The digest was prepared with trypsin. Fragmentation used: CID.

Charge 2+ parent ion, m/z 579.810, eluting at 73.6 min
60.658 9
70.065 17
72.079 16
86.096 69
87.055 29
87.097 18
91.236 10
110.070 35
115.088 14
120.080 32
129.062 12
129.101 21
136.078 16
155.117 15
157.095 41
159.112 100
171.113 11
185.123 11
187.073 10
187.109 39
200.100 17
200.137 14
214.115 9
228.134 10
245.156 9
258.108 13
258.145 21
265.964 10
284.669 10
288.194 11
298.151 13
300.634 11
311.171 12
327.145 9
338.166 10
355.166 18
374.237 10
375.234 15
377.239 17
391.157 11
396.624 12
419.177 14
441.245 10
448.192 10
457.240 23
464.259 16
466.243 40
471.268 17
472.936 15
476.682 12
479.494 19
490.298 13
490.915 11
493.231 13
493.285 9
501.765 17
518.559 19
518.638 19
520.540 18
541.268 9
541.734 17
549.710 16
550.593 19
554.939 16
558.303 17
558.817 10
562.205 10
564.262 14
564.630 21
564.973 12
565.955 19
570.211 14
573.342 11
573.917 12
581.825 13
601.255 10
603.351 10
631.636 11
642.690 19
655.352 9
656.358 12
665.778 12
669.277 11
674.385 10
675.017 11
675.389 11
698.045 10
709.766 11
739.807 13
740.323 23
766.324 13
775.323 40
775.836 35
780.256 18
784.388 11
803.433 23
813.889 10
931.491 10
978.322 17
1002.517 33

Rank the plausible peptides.
(+43.01)-IAQEADLLSR (fairly confident, 90%)

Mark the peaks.
mz,ion
86.096,immonium L/I
129.101,a1
157.095,b1
200.137,a2
228.134,b2
375.234,y3
457.240,y8-H2O 2+
466.243,y8 2+
501.765,y9 2+
603.351,y5
674.385,y6
784.388,b7
803.433,y7
931.491,y8
1002.517,y9

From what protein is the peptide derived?
Small ribosomal subunit protein uS4 (rpsD, I3R8A8), residues 22 to 31.

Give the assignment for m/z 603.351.
Ion: y5. m/z: 603.351. Corresponds to the last 5 residues (DLLSR), charge 1+.

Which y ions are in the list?
y3, y5, y6, y7, y8 and y9.

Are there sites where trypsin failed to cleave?
There are none.